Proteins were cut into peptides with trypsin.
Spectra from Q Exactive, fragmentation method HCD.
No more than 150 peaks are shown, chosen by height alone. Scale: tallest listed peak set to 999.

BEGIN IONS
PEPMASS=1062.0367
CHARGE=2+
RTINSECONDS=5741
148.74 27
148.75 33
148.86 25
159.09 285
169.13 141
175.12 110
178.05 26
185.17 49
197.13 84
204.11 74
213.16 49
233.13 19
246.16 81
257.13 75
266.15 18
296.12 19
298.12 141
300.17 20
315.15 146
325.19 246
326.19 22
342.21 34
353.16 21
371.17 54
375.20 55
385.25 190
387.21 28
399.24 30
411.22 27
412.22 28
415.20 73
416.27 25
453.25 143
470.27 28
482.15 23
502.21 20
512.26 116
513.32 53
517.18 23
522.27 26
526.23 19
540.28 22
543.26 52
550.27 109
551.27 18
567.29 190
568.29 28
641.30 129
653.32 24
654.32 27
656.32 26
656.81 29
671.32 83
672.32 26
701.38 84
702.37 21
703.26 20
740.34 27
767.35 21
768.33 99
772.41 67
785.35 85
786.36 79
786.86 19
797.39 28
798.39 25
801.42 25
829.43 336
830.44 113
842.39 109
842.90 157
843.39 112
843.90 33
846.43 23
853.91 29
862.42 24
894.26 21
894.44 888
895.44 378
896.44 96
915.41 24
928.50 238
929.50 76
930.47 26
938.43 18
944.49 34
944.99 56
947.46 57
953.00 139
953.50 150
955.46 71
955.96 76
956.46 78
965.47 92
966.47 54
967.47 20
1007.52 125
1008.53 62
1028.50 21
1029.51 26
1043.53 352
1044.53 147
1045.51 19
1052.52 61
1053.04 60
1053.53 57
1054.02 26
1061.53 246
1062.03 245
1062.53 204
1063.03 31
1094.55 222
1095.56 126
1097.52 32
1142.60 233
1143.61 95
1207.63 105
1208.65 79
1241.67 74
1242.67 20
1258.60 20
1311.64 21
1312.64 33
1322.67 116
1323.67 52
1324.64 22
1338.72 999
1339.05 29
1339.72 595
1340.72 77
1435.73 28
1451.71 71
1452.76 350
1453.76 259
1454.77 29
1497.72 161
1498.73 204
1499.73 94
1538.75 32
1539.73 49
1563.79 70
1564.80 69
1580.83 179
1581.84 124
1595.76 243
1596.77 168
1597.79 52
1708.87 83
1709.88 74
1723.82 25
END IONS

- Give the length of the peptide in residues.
  20 residues.

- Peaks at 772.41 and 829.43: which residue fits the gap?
  Delta = 57.02; match: glycine (G) (residue mass 57.02).

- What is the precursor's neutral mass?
  2122.059 Da; that is (m/z − 1.00728) times 2.

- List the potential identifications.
  MSPVQQNPVVDVGAGMQPLR [0.99]

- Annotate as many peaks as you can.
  [(169.13, "internal PV-28"), (175.12, "y1"), (197.13, "internal PV"), (257.13, "internal QQ"), (298.12, "b3-18"), (325.19, "internal PVQ"), (326.19, "internal PVQ isotope"), (371.17, "internal QQN"), (385.25, "y3"), (387.21, "a4"), (411.22, "internal PVVD"), (415.20, "b4"), (453.25, "internal PVQQ"), (513.32, "y4"), (522.27, "y10^2"), (526.23, "b5-17"), (543.26, "b5"), (671.32, "b6"), (672.32, "b6 isotope"), (701.38, "y6"), (767.35, "b7-18"), (768.33, "b7-17"), (772.41, "y7"), (785.35, "b7"), (786.36, "b7 isotope"), (829.43, "y8"), (830.44, "y8 isotope"), (846.43, "y16-17^2"), (928.50, "y9"), (929.50, "y9 isotope"), (944.49, "y18-17^2"), (944.99, "y18-17^2 isotope"), (953.00, "y18^2"), (953.50, "y18^2 isotope"), (1043.53, "y10"), (1044.53, "y10 isotope"), (1142.60, "y11"), (1143.61, "y11 isotope"), (1241.67, "y12"), (1242.67, "y12 isotope"), (1338.72, "y13"), (1339.72, "y13 isotope"), (1340.72, "y13 2nd isotope"), (1435.73, "y14-17"), (1452.76, "y14"), (1453.76, "y14 isotope"), (1454.77, "y14 2nd isotope"), (1563.79, "y15-17"), (1564.80, "y15-17 isotope"), (1580.83, "y15"), (1581.84, "y15 isotope"), (1708.87, "y16"), (1709.88, "y16 isotope")]

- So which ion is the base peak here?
  The ion y13 accounts for m/z 1338.72: the last 13 residues (PVVDVGAGMQPLR), charge 1+.